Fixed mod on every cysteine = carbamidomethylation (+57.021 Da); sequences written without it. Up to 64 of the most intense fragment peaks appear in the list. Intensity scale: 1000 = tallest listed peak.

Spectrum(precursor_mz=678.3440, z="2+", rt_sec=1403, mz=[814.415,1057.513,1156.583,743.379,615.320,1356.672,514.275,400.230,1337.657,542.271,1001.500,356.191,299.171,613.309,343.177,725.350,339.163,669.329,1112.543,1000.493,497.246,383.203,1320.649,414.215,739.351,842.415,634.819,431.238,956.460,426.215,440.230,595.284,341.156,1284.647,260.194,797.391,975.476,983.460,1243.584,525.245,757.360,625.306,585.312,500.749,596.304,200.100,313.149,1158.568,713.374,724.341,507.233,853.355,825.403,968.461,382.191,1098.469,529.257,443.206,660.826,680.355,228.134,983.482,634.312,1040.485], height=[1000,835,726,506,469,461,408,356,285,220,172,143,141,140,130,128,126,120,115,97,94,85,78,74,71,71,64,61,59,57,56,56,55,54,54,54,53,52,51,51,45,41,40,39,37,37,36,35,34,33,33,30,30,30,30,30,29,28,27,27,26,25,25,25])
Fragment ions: 200.100 = b2 | 228.134 = int(QV) | 299.171 = b3 | 313.149 = int(TNP) | 339.163 = b4-NH3 | 343.177 = int(VGW) | 356.191 = b4 | 383.203 = y3-NH3 | 400.230 = y3 | 414.215 = int(VGWA) | 443.206 = int(GWAQ) | 497.246 = y4-NH3 | 500.749 = y8 2+ | 514.275 = y4 | 525.245 = b5-NH3 | 529.257 = y9 2+ | 542.271 = b5 | 585.312 = a6 | 613.309 = b6 | 615.320 = y5 | 634.312 = y11-NH3 2+ | 724.341 = b7-NH3 | 743.379 = y6 | 797.391 = y7-NH3 | 814.415 = y7 | 842.415 = b8 | 956.460 = b9 | 983.460 = y8-NH3 | 1000.493 = y8 | 1040.485 = y9-NH3 | 1057.513 = y9 | 1156.583 = y10 | 1284.647 = y11
Possible sequences: {"AQVGWAQTNPQR": "99%"}
Precursor error: -0.6 ppm
Backbone bonds with an ion: 9 of 11
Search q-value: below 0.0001
Measured neutral mass: 1354.673 Da
Order taken from the database: P10-R12

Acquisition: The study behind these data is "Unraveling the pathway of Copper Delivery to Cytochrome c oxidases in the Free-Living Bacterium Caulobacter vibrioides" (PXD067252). The origin of the sample is Caulobacter vibrioides NA1000. Sample conditions: strain: NA1000; material: whole cells. Proteins were proteolysed with trypsin. Source instrument: timsTOF Pro.